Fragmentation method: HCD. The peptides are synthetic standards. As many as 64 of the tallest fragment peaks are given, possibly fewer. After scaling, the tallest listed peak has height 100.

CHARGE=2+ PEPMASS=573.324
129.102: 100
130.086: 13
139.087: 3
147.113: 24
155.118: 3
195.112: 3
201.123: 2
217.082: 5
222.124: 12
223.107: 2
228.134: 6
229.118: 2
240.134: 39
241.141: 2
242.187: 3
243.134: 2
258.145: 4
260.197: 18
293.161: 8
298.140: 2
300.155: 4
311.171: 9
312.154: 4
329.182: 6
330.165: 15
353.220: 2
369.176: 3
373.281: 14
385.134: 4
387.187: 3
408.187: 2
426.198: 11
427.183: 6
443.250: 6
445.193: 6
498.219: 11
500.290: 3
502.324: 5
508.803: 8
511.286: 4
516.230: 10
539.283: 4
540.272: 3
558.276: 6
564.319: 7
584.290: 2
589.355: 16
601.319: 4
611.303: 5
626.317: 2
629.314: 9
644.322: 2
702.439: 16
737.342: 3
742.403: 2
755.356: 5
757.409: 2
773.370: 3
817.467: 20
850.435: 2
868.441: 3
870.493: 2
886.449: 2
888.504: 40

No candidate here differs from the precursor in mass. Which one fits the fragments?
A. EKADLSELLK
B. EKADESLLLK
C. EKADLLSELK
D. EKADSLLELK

Chosen: A (EKADLSELLK).

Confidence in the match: very strong, 99%
Labelled peaks:
ion	m/z
y1	147.113
y2	260.197
y3	373.281
y4	502.324
y5	589.355
y6	702.439
y7	817.467
y8	888.504
y9²⁺	508.803
b2	258.145
b3	329.182
b6	644.322
b7	773.370
b7²⁺	387.187
b8	886.449
y1-H2O	129.102
y1-NH3	130.086
y2-H2O	242.187
y8-H2O	870.493
y9-NH3²⁺	500.290
b2-H2O	240.134
b3-H2O	311.171
b3-NH3	312.154
b4-H2O	426.198
b4-NH3	427.183
b5-H2O	539.283
b5-NH3	540.272
b6-H2O	626.317
b7-H2O	755.356
b8-H2O	868.441
precursor-H2O²⁺	564.319
internal LS	201.123
internal SE	217.082
internal DL	229.118
internal EL	243.134
internal ADL	300.155
internal LSE	330.165
internal LSEL	443.250
internal DLSE	445.193